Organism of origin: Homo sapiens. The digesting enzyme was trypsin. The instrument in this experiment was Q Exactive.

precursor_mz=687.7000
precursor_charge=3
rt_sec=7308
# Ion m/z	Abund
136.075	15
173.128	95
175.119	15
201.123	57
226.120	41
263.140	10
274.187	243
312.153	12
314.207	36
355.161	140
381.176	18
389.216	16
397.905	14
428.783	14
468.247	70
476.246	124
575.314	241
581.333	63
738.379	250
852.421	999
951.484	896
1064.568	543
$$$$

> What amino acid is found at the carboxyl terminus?
Arginine, i.e. R.

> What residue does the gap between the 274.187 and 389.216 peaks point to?
The difference is 115.029, which corresponds to aspartate (D), residue mass 115.027.

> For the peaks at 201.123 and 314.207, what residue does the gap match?
The match is leucine or isoleucine (L/I): gap 113.084, residue mass 113.084.

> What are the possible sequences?
SLLSEPQELLVNYVSDVR (prob. 99%)

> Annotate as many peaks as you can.
852.421  y7
951.484  y8
1064.568  y9
738.379  y6
274.187  y2
575.314  y5
355.161  EPQ internal
476.246  y4
173.128  a2
468.247  PQEL internal
581.333  PQELL internal
201.123  b2
226.120  PQ internal
314.207  b3
389.216  y3
136.075  imm Y
175.119  y1
263.140  YV internal